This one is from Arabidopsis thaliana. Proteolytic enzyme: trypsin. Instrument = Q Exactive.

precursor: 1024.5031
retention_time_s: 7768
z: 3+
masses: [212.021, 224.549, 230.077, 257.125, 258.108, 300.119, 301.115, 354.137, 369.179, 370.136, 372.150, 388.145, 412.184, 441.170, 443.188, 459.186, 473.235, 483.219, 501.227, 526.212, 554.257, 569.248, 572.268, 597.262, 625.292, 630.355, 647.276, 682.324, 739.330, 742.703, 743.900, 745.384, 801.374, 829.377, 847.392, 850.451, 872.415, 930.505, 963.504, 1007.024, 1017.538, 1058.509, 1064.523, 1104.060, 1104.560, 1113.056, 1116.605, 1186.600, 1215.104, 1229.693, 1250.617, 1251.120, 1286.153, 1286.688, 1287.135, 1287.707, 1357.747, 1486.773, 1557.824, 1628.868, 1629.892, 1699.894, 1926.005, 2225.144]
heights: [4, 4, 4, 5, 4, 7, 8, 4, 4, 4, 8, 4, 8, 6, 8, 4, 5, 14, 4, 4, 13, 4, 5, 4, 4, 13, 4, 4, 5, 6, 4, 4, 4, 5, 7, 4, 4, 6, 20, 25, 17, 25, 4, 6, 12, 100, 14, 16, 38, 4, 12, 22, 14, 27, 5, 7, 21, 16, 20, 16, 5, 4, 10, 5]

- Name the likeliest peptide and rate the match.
  SIDGGAAAGFPDSPEAAAEAGLVSGKDNIIDR - firm

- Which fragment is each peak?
  1113.056: y22++; 1215.104: y24++; 1286.688: y12; 1007.024: y20++; 1251.120: y25++ 13C; 1357.747: y13; 963.504: y19++; 1557.824: y15; 1017.538: y9; 1486.773: y14; 1186.600: y23++; 1628.868: y16; 1116.605: y10; 1286.153: y26++; 483.219: b6-H2O; 630.355: y5; 554.257: b7-H2O; 1104.560: y22-NH3++; 1250.617: y25++; 1926.005: y19; 412.184: b5-H2O; 301.115: internal DGGA; 847.392: b10; 300.119: internal PDS; 930.505: y8; 1104.060: y22-H2O++; 572.268: b7; 2225.144: y22; 257.125: internal GGAA; 473.235: a6; 829.377: b10-H2O; 1699.894: y17; 1064.523: y21++; 1229.693: y11; 682.324: b9-H2O; 258.108: internal EAG; 745.384: y6; 625.292: b8-H2O; 501.227: b6; 526.212: internal PDSPE; 230.077: internal DN; 369.179: internal PEAA; 850.451: y17++; 743.900: y14++

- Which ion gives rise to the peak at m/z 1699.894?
  m/z 1699.894 is y17: the last 17 residues (AAAEAGLVSGKDNIIDR), charge 1+.

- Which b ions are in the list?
  b6, b7 and b10.

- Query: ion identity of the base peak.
  Identity of m/z 1113.056: y22++ - the last 22 residues (PDSPEAAAEAGLVSGKDNIIDR), charge 2+.